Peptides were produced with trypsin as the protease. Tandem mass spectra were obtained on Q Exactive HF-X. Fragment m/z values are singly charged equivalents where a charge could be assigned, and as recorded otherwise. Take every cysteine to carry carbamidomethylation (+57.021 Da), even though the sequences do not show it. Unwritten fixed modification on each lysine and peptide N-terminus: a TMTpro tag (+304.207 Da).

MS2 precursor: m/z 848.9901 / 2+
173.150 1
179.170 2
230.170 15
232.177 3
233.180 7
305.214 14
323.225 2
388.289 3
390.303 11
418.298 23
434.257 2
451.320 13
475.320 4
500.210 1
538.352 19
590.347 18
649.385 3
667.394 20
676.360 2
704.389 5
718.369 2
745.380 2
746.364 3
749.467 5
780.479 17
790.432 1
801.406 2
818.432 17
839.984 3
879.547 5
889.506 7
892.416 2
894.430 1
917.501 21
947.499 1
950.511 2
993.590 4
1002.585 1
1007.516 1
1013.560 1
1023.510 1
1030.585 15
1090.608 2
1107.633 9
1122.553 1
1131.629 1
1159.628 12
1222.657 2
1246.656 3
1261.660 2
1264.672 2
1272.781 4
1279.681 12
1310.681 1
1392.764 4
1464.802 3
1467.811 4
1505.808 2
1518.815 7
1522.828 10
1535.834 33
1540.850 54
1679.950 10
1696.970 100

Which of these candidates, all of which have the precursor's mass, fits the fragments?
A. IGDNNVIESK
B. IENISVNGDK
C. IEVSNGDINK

Select A (IGDNNVIESK).

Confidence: 99%
Identified fragments:
* 451.320 = y1+
* 538.352 = y2+
* 667.394 = y3+
* 780.479 = y4+
* 879.547 = y5+
* 993.590 = y6+
* 1107.633 = y7+
* 1222.657 = y8+
* 1279.681 = y9+
* 418.298 = b1+
* 475.320 = b2+
* 590.347 = b3+
* 704.389 = b4+
* 818.432 = b5+
* 917.501 = b6+
* 1030.585 = b7+
* 1159.628 = b8+
* 1246.656 = b9+
* 649.385 = y3-H2O+
* 1090.608 = y7-NH3+
* 1261.660 = y9-H2O+
* 801.406 = b5-NH3+
* 1013.560 = b7-NH3+
* 390.303 = a1+
* 889.506 = a6+
* 1002.585 = a7+
* 1131.629 = a8+
* 839.984 = precursor-H2O++
* 1696.970 = precursor+
* 305.214 = cleaved tag